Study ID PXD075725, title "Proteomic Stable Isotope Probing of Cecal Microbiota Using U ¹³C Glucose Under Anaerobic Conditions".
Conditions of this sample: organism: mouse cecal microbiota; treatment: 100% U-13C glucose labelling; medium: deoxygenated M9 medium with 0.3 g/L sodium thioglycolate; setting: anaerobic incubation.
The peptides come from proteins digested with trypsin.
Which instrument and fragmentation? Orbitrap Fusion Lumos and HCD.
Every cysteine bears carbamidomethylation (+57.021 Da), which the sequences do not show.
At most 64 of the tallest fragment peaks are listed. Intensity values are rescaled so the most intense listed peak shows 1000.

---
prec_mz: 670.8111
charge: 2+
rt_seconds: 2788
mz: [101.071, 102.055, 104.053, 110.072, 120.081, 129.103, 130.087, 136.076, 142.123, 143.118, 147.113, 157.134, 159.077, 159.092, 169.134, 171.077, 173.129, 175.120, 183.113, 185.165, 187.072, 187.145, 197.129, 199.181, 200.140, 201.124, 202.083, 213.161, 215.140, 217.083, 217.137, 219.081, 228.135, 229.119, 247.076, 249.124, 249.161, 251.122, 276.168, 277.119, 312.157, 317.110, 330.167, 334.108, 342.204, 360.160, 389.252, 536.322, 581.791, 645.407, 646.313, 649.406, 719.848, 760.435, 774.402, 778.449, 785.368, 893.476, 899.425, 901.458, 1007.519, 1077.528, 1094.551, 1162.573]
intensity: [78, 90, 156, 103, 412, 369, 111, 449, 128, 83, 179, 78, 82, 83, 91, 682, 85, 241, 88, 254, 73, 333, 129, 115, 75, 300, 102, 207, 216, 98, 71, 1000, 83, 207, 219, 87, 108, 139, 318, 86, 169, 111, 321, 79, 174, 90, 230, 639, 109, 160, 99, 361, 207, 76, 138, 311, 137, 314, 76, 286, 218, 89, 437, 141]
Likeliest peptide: DMSNDEIFITR, good, 95%
Modified residues: none
Molecular formula: C56H89N15O21S
Error: -0.1 ppm
Matched intensity: 41%
Bond coverage: 9 of 10
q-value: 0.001
Order not fixed by the main ion series: D1-M2
Identified fragments: 219.081 -> a2, 536.322 -> y4, 1094.551 -> y9, 120.081 -> immonium F, 649.406 -> y5, 276.168 -> y2, 893.476 -> y7, 778.449 -> y6, 175.120 -> y1, 389.252 -> y3, 247.076 -> b2, 1007.519 -> y8, 104.053 -> immonium M, 317.110 -> internal-SND, 102.055 -> immonium E, 1077.528 -> y9-NH3, 334.108 -> b3, 760.435 -> y6-H2O